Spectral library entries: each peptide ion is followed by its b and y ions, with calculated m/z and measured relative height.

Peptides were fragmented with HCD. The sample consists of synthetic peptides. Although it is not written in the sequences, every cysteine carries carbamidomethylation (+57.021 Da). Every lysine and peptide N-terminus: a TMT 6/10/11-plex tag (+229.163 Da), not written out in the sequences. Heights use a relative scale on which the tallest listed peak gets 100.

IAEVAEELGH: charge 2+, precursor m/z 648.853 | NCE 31
156.077/100.0 y1;
213.098/78.0 y2;
971.525/42.0 b7;
1141.630/28.0 b9;
842.482/23.0 b6;
326.182/22.0 y3;
642.402/22.0 b4;
1084.609/20.0 b8;
713.440/19.0 b5;
543.334/14.0 b3;
343.254/11.0 b1;
455.225/7.0 y4;
414.291/5.0 b2;
584.267/3.0 y5;
655.305/3.0 y6;
954.453/3.0 y9;
754.373/2.0 y7

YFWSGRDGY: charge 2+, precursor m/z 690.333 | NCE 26
571.285/100.0 b7²⁺;
987.432/74.0 y8;
393.234/47.0 b1;
540.302/34.0 b2;
513.772/33.0 b6²⁺;
726.381/33.0 b3;
840.363/32.0 y7;
813.413/24.0 b4;
654.284/21.0 y6;
599.796/18.0 b8²⁺;
182.081/12.0 y1;
870.435/12.0 b5;
239.103/11.0 y2;
567.252/7.0 y5;
354.130/5.0 y3

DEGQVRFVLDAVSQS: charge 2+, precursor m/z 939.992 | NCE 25
694.872/100.0 b10²⁺;
887.470/48.0 b14²⁺;
779.925/43.0 b12²⁺;
345.197/17.0 b1;
823.441/15.0 b13²⁺;
730.391/11.0 b11²⁺;
321.140/7.0 y3;
474.240/7.0 b2;
491.246/6.0 y5;
637.359/4.0 b9²⁺;
234.108/3.0 y2;
719.357/3.0 y7;
580.817/2.0 b8²⁺;
606.273/2.0 y6;
758.388/2.0 b5;
1273.710/2.0 b9;
1388.737/2.0 b10;
420.209/1.0 y4;
659.320/1.0 b4;
914.489/1.0 b6

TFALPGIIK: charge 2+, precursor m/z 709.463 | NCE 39
756.518/100.0 y5;
549.323/83.0 b3;
662.407/56.0 b4;
376.276/38.0 y1;
478.286/28.0 b2;
331.218/22.0 b1;
489.360/21.0 y2;
869.602/10.0 y6;
659.465/8.0 y4;
816.482/7.0 b6;
929.566/7.0 b7;
1087.708/7.0 y8;
940.639/6.0 y7;
602.444/5.0 y3;
1042.650/4.0 b8;
378.763/2.0 y5²⁺

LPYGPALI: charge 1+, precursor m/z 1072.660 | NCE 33
343.254/100.0 b1;
730.413/81.0 y7;
941.566/39.0 b7;
660.392/37.0 b4;
603.370/34.0 b3;
413.276/25.0 y4;
828.482/20.0 b6;
470.297/19.0 y5;
440.307/13.0 b2;
245.186/8.0 y2;
633.361/3.0 y6

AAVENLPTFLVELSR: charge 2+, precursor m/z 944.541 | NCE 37
714.398/100.0 b5;
372.244/95.0 b2;
1061.599/92.0 y9;
827.482/91.0 b6;
301.207/66.0 b1;
471.313/56.0 b3;
600.355/53.0 b4;
1417.769/36.0 y12;
1288.726/34.0 y11;
375.235/33.0 y3;
175.119/31.0 y1;
1587.874/26.0 y14;
1516.837/22.0 y13;
1174.683/18.0 y10;
504.278/17.0 y4;
1025.583/12.0 b8;
1172.651/10.0 b9;
716.430/9.0 y6;
262.151/8.0 y2;
603.346/8.0 y5;
1285.735/8.0 b10;
863.499/7.0 y7;
964.546/6.0 y8;
1384.804/5.0 b11;
1513.846/4.0 b12;
924.535/2.0 b7

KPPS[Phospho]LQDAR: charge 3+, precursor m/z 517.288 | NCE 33
246.156/100.0 y2;
652.854/21.0 b7²⁺;
294.218/19.0 b1²⁺;
587.428/10.0 b1;
175.119/6.0 y1;
602.326/4.0 y5;
342.744/3.0 b2²⁺;
482.218/3.0 y8²⁺;
688.373/1.0 b8²⁺

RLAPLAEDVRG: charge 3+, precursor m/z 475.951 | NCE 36
548.322/100.0 b8²⁺;
331.209/84.0 y3;
646.315/20.0 y6;
490.808/12.0 b7²⁺;
390.768/11.0 b5²⁺;
426.287/11.0 b6²⁺;
334.226/10.0 b4²⁺;
285.700/7.0 b3²⁺;
575.278/7.0 y5;
759.400/7.0 y7;
193.639/6.0 b1²⁺;
856.452/6.0 y8;
446.236/5.0 y4;
570.393/4.0 b3;
597.856/4.0 b9²⁺;
232.140/3.0 y2;
250.181/2.0 b2²⁺;
386.271/2.0 b1;
780.529/2.0 b5;
428.730/1.0 y8²⁺;
851.566/1.0 b6;
927.489/1.0 y9

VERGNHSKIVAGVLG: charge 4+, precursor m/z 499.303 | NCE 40
569.674/100.0 b12³⁺;
550.667/31.0 b11³⁺;
526.988/25.0 b10³⁺;
189.123/19.0 y2;
493.965/19.0 b9³⁺;
456.270/15.0 b8³⁺;
671.404/11.0 b4;
854.007/10.0 b12²⁺;
602.697/8.0 b13³⁺;
825.496/5.0 b11²⁺;
683.901/4.0 b8²⁺;
740.443/4.0 b9²⁺;
337.184/3.0 b7³⁺;
461.756/3.0 b6²⁺;
789.978/3.0 b10²⁺;
393.227/2.0 b5²⁺;
458.281/2.0 b2;
307.695/1.0 b3²⁺;
329.239/1.0 b1;
614.382/1.0 b3

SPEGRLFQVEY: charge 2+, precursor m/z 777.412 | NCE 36
1237.621/100.0 y10;
317.202/57.0 b1;
686.875/51.0 b10²⁺;
1011.526/48.0 y8;
572.819/42.0 b8²⁺;
543.298/29.0 b3;
622.353/19.0 b9²⁺;
378.714/17.0 b5²⁺;
1144.631/10.0 b8;
182.081/9.0 y1;
508.790/7.0 b7²⁺;
600.319/7.0 b4;
1016.573/7.0 b7;
756.420/5.0 b5;
435.256/4.0 b6²⁺;
1140.568/4.0 y9;
954.504/3.0 y7;
1243.700/3.0 b9;
410.192/2.0 y3;
414.255/2.0 b2;
311.124/1.0 y2;
538.251/1.0 y4

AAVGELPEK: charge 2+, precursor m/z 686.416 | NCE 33
602.371/100.0 y3;
657.377/60.0 b5;
372.244/58.0 b2;
770.461/49.0 b6;
471.313/46.0 b3;
376.276/42.0 y1;
301.207/41.0 b1;
901.519/32.0 y6;
715.455/27.0 y4;
1071.625/14.0 y8;
1000.588/13.0 y7;
528.334/12.0 b4;
996.556/6.0 b8;
844.498/5.0 y5;
505.318/4.0 y2

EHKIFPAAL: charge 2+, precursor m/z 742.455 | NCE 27
557.345/100.0 b5²⁺;
676.908/66.0 b8²⁺;
641.390/47.0 b7²⁺;
483.810/24.0 b4²⁺;
371.229/19.0 y4;
1113.682/16.0 b5;
359.213/8.0 b1;
605.871/8.0 b6²⁺;
518.297/7.0 y5;
966.614/7.0 b4;
1125.698/5.0 y8;
496.272/3.0 b2;
853.530/3.0 b3;
988.639/3.0 y7;
563.353/2.0 y8²⁺

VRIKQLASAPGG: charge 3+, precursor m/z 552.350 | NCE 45
230.114/100.0 y3;
634.434/35.0 b7²⁺;
598.916/27.0 b6²⁺;
677.950/26.0 b8²⁺;
542.374/19.0 b5²⁺;
598.424/7.0 b3;
478.344/6.0 b4²⁺;
301.151/4.0 y4;
329.239/4.0 b1;
485.340/3.0 b2;
713.469/3.0 b9²⁺;
133.061/2.0 y2;
243.174/2.0 b2²⁺;
1083.740/2.0 b5